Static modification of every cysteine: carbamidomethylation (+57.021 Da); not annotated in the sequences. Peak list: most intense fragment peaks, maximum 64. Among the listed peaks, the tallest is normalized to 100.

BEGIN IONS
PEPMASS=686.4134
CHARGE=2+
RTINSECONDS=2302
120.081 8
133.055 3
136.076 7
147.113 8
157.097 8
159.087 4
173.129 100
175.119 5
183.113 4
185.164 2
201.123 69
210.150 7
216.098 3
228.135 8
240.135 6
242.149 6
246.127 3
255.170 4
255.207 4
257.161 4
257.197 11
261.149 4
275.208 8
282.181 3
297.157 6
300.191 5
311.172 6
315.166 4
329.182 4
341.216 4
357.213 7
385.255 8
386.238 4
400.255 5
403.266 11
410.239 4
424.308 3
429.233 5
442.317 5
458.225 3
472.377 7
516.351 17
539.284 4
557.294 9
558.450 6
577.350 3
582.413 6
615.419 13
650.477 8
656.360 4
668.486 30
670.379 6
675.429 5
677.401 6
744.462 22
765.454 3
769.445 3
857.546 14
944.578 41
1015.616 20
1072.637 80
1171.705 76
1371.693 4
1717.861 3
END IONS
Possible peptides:
- SIVGASLEVIQKK	99%
Elemental formula: C61H110N16O19
Monoisotopic mass: 1370.8133 Da
Mass error: -0.8 ppm
Explained intensity: 75%
Cleavages seen: 11 of 12
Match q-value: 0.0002
Observed mass: 1370.812 Da
Order not fixed by the main ion series: S1-I2
Peaks accounted for: 147.11 (y1), 275.21 (y2), 403.27 (y3), 516.35 (y4), 615.42 (y5), 744.46 (y6), 857.55 (y7), 944.58 (y8), 1015.62 (y9), 1072.64 (y10), 1171.71 (y11), 201.12 (b2), 300.19 (b3), 357.21 (b4), 257.20 (y2-H2O), 385.26 (y3-H2O), 386.24 (y3-NH3), 577.35 (y11-H2O^2+), 183.11 (b2-H2O), 282.18 (b3-H2O), 410.24 (b5-H2O), 173.13 (a2), 157.10 (internal VG), 216.10 (internal GAS), 228.14 (internal VGA), 242.15 (internal IQ), 257.16 (internal QK), 315.17 (internal VGAS), 329.18 (internal GASL), 341.22 (internal VIQ), 429.23 (internal SLEV)

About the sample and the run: The study examines the role of acylamino acid-releasing enzymes (AARE), proteases acting on oxidized proteins, in plant ageing in the moss Physcomitrella and in Arabidopsis. Proteomics here covers immunoprecipitations of Citrine-tagged PpAARE isoforms from Physcomitrella protonema to identify the tagged protein and its interaction partners, including other AARE isoforms. Sample conditions: organism: Physcomitrella patens. Protease: trypsin. Analysis was carried out on Q Exactive.